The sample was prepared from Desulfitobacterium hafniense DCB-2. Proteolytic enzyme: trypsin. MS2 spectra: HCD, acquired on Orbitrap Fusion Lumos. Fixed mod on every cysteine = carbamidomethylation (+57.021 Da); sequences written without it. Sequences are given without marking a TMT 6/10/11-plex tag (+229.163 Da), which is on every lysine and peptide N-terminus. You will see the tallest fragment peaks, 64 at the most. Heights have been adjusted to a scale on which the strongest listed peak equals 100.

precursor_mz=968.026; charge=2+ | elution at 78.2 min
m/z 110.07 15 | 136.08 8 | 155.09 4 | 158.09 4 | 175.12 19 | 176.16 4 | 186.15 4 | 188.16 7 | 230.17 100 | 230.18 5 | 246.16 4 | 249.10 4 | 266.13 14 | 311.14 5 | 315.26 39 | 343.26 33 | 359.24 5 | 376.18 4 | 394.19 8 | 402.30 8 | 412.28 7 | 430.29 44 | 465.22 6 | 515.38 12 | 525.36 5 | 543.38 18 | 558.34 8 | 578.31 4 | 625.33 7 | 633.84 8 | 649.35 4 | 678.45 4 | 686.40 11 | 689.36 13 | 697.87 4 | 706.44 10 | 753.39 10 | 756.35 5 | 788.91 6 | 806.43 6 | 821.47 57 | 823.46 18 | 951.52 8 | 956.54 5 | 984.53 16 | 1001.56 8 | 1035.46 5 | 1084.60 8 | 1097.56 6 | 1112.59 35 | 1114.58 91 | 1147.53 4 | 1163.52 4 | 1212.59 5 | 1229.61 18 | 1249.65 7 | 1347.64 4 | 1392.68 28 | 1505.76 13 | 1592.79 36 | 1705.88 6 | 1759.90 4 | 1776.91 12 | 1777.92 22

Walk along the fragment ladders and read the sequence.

For the precursor at m/z 968.026 in charge state 2+, the neutral mass is 1934.037 Da.

y ions: C-terminus first, starting mass water plus a proton (19.018):
y1 175.12: +156.10 = R
y2 246.16: +71.04 = A
y3 359.24: +113.08 = L/I
y5 558.34: +199.10 = a gap that could be A + Q
y6 686.40: +128.06 = Q
y7 823.46: +137.06 = H
y8 951.52: +128.06 = Q
y9 1114.58: +163.06 = Y
y10 1229.61: +115.03 = D
y11 1392.68: +163.07 = Y
y13 1592.79: +200.11 = a gap that could be L/I + S, or T + V
Beyond the last y ion, up to the whole peptide (MH+): 342.25 = L/I with the terminal +229.16

b series, read from the N-terminus, beginning at a proton (1.007):
b1 343.26: +342.25 = L/I with the terminal +229.16
b2 430.29: +87.03 = S
b3 543.38: +113.09 = L/I
b4 706.44: +163.06 = Y
b5 821.47: +115.03 = D
b6 984.53: +163.06 = Y
b7 1112.59: +128.06 = Q
b8 1249.65: +137.06 = H
b10 1505.76: +256.11 = tentatively Q + Q

From b 1505.76, y 558.34 and the neutral mass: 128.05 = Q
From b 1505.76, y 359.24 and the neutral mass: 71.05 = A

Record: peptide ISIYDYQHQQALAR, matched; mass 1934.021 Da, calculated. These steps cannot tell L from I.

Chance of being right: 0.99
Matched peaks:
- y1+, 175.12
- y2+, 246.16
- y3+, 359.24
- y5+, 558.34
- y6+, 686.40
- y7+, 823.46
- y8+, 951.52
- y9+, 1114.58
- y10+, 1229.61
- y11+, 1392.68
- y13+, 1592.79
- b1+, 343.26
- b2+, 430.29
- b3+, 543.38
- b4+, 706.44
- b5+, 821.47
- b6+, 984.53
- b7+, 1112.59
- b8+, 1249.65
- b8++, 625.33
- b9++, 689.36
- b10+, 1505.76
- b10++, 753.39
- b11++, 788.91
- y1-NH3+, 158.09
- y7-NH3+, 806.43
- y9-NH3+, 1097.56
- y10-NH3+, 1212.59
- b2-H2O+, 412.28
- b3-H2O+, 525.36
- a1+, 315.26
- a2+, 402.30
- a3+, 515.38
- a4+, 678.45
- a6+, 956.54
- a7+, 1084.60
- int QH, 266.13
- int QHQ, 394.19
- int HQQA, 465.22
- immonium H, 110.07
- immonium Y, 136.08
- tag ion, 230.17